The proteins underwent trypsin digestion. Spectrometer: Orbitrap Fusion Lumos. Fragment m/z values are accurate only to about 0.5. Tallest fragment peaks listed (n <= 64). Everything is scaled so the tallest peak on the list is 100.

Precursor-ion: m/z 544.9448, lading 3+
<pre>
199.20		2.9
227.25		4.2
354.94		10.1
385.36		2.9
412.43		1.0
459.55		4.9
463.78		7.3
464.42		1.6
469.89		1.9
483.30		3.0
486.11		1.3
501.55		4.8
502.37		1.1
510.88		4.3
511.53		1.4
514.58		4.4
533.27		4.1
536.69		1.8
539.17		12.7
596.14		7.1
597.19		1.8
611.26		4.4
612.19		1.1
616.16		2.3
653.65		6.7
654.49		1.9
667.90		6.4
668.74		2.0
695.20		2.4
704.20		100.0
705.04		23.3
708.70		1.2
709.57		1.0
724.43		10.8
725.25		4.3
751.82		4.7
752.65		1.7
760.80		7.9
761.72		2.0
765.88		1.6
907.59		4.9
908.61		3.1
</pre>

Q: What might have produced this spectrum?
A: ILTDYGFDWHPLR
How sure: 99%

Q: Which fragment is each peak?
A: 199.20 a2, 227.25 b2, 354.94 y5²⁺, 385.36 y3, 514.58 y8²⁺, 539.17 p-H2O³⁺, 596.14 y9²⁺, 653.65 y10²⁺, 704.20 y11²⁺

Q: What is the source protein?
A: NADH dehydrogenase [ubiquinone] iron-sulfur protein 3 (nad9, F2YI97), residues 132 to 144.

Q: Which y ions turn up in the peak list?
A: y3, y5, y8, y9, y10 and y11.

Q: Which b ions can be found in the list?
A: b2.

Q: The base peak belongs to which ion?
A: m/z 704.20: y11²⁺, the last 11 residues (TDYGFDWHPLR), charge 2+.